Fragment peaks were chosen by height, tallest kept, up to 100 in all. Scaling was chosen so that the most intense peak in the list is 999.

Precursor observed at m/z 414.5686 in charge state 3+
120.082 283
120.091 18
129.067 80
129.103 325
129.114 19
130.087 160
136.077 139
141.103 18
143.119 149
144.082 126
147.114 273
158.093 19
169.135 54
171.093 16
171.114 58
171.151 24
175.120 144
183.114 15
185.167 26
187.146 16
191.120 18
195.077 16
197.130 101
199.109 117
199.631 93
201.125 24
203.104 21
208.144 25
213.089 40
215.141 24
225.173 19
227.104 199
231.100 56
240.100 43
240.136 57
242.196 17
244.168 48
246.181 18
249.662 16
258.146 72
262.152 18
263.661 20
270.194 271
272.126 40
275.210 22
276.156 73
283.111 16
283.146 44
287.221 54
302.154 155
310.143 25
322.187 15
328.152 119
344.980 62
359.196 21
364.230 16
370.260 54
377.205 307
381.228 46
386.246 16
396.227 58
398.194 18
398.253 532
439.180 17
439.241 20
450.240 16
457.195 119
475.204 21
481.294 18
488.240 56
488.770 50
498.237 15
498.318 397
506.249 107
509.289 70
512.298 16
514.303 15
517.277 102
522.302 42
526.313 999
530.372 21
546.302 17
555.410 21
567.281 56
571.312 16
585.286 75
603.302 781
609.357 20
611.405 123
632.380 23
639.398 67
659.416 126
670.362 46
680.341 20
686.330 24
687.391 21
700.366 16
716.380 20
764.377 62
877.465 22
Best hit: RLQQLPETEK (prob. 99%)
PTMs: none | Error: +5.2 ppm | Share of listed intensity explained: 68% | Measured neutral mass: 1240.684 Da
Matched peaks: 129.103 (y1-H2O); 129.114 (a1); 130.087 (y1-NH3); 147.114 (y1); 191.120 (b3-NH3++); 199.109 (int PE-CO); 199.631 (b3++); 203.104 (int ET-CO); 213.089 (int ET-H2O); 227.104 (int PE); 231.100 (int ET); 242.196 (a2); 258.146 (y2-H2O); 263.661 (b4++); 270.194 (b2); 276.156 (y2); 302.154 (y5++); 310.143 (int PET-H2O); 328.152 (int PET); 359.196 (y3-H2O); 370.260 (a3); 377.205 (y3); 381.228 (b3-NH3); 398.253 (b3); 457.195 (int PETE); 488.240 (y4-H2O); 498.318 (a4); 506.249 (y4); 509.289 (b4-NH3); 526.313 (b4); 585.286 (y5-H2O); 603.302 (y5); 611.405 (a5); 639.398 (b5); 716.380 (y6)

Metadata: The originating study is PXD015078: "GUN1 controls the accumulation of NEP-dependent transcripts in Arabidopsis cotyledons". The sample analysed here came from Arabidopsis thaliana. Soluble protein extracts from 6-day-old seedlings grown on plates with or without the plastid translation inhibitor lincomycin were analysed by DDA proteomics to find chloroplast transit peptide fragments. Wild type and gun1 mutants were compared; the runs here are wild type (Col-0) only. Soluble proteins from ground 6 DAS seedlings in HEPES buffer, short SDS-PAGE, in-gel trypsin digestion; nanoLC on a 40 cm C18 column, 60 min gradient, Q Exactive HF DDA (top 30). Recorded for this sample: strain: Col-0; genotype: wild type; material: seedlings (cotyledons); treatment: lincomycin; time: 6 days after sowing; extract: soluble protein fraction. Enzyme used for proteolysis: trypsin.